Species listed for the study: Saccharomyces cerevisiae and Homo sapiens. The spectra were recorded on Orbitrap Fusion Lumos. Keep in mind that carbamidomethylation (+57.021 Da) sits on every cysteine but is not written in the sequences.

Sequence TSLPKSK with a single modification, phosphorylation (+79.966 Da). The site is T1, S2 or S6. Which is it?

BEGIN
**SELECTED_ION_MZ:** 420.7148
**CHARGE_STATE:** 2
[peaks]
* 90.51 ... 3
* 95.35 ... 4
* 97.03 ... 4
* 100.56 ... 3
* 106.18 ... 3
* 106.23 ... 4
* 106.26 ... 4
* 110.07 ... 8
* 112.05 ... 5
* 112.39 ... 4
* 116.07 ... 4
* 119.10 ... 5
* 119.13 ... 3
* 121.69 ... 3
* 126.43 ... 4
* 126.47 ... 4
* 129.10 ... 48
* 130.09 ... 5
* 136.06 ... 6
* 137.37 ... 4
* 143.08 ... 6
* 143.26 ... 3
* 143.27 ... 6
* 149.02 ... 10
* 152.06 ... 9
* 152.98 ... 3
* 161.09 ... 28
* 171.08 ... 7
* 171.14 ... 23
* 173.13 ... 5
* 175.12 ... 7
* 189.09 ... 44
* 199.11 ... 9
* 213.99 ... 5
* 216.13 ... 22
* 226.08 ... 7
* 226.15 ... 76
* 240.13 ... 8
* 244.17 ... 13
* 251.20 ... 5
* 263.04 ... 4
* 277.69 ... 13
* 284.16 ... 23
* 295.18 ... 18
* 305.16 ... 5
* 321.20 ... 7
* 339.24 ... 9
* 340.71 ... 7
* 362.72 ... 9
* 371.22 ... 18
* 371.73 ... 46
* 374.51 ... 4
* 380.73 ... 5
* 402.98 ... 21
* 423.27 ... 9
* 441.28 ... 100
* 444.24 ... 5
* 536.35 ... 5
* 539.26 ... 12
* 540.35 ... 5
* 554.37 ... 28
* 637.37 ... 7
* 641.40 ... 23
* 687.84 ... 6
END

Localization to S6 is in line with b2 at 189.09 and y4 at 539.26; localization to S2 is not. Modification at S6 explains b2 at 189.09 and y4 at 539.26; modification at T1 does not. The residue carrying it is S6: TSLPKS(ph)K.

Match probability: 0.99
Assignments: 129.10 y1-H2O, 130.09 y1-NH3, 161.09 a2, 171.08 b2-H2O, 189.09 b2, 216.13 y2-H3PO4, 226.15 internal-PK, 277.69 y5-H3PO4^2+, 284.16 b3-H2O, 321.20 y6-H3PO4^2+, 339.24 internal-LPK, 371.73 parent-H3PO4^2+, 441.28 y4-H3PO4, 539.26 y4, 554.37 y5-H3PO4, 641.40 y6-H3PO4